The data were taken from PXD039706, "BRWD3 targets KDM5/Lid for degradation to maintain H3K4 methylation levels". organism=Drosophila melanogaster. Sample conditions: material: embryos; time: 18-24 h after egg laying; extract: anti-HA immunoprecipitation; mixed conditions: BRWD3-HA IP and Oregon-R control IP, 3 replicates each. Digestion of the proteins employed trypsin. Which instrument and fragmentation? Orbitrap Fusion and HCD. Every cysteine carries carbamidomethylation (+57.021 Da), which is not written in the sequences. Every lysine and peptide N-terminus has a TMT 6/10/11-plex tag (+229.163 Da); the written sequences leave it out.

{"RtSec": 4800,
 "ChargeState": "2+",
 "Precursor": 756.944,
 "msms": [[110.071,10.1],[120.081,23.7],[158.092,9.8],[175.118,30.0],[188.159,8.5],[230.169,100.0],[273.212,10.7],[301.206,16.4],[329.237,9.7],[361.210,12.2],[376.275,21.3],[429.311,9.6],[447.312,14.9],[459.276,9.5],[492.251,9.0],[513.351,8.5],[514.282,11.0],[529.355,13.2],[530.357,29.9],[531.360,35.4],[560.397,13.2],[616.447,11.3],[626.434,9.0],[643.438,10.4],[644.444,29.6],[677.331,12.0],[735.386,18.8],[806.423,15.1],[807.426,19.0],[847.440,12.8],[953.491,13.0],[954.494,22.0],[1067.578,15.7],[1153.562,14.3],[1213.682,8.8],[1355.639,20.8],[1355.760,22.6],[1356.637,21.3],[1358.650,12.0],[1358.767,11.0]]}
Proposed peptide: ATGFEAFLAK (0.99)
PTMs: only the fixed ones | Elemental formula: C66[13C]8H115N13[15N]2O18 | Calculated mass: 1511.8754 Da | Intensity explained: 36% | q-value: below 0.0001 | Organism: Drosophila melanogaster | Measured neutral mass: 1511.873 Da | Residues the ladder does not order: T2-G3, F4-E5
Peak identities:
230.169  whole tag
120.081  imm. F
376.275  y1
735.386  b5
301.206  b1
806.423  b6
447.312  y2
560.397  y3
953.491  b7
273.212  a1
459.276  b3